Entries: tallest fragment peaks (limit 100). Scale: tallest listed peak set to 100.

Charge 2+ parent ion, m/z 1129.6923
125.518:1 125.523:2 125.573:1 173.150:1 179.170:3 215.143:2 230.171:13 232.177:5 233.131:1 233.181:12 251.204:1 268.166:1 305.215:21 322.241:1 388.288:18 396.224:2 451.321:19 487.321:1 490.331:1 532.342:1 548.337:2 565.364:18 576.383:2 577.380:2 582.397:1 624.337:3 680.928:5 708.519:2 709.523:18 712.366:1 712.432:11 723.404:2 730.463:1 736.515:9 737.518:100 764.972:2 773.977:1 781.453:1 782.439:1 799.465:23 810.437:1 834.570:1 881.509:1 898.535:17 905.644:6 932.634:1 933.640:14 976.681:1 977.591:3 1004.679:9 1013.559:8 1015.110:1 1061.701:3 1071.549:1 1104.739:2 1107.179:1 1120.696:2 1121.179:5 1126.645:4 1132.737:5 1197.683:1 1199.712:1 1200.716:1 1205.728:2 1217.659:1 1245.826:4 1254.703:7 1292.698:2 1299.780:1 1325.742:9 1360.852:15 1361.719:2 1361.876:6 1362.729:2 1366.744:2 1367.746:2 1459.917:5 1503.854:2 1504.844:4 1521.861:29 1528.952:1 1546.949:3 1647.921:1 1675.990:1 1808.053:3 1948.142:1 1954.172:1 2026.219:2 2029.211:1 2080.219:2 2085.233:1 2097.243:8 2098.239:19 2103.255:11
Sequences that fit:
  (+304.21)-K(+304.21)PVAGALDVSFNK(+304.21) | 0.99
Chemical formula: C85[13C]21H175N19[15N]6O27; Monoisotopic mass: 2257.3616 Da; Precursor mass error: +3.7 ppm; Cleavages seen: 12 of 12; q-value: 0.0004; Protein: COP9 signalosome complex subunit 8 (COPS8, Q99627); Residues: 166-178; Precursor neutral mass: 2257.370 Da
Interpreted peaks:
451.32 y1
565.36 y2
712.43 y3
799.47 y4
898.54 y5
1013.56 y6
1126.65 y7
1197.68 y8
1254.70 y9
1325.74 y10
1521.86 y12
737.52 b1
834.57 b2
933.64 b3
1004.68 b4
1061.70 b5
1132.74 b6
1245.83 b7
1360.85 b8
680.93 b8(2+)
1459.92 b9
730.46 b9(2+)
1546.95 b10
773.98 b10(2+)
1808.05 b12
548.34 y2-NH3
781.45 y4-H2O
782.44 y4-NH3
881.51 y5-NH3
1503.85 y12-H2O
1504.84 y12-NH3
764.97 b10-H2O(2+)
709.52 a1
905.64 a3
976.68 a4
1104.74 a6
1121.18 parent-NH3(2+)
268.17 PVA internal
396.22 PVAGA internal
305.22 cleaved tag

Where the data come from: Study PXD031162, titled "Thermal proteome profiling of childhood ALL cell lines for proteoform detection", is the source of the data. This one is from Homo sapiens. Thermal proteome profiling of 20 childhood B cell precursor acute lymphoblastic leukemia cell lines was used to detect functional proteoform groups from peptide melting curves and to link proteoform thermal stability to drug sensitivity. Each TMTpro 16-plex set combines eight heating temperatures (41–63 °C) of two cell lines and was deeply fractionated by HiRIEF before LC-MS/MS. The sample: material: cells; health: childhood B cell precursor acute lymphoblastic leukemia; extract: soluble protein after heat treatment; fraction: 55. Protein digestion was performed with trypsin. Mass spectrometer Q Exactive HF, fragmentation HCD.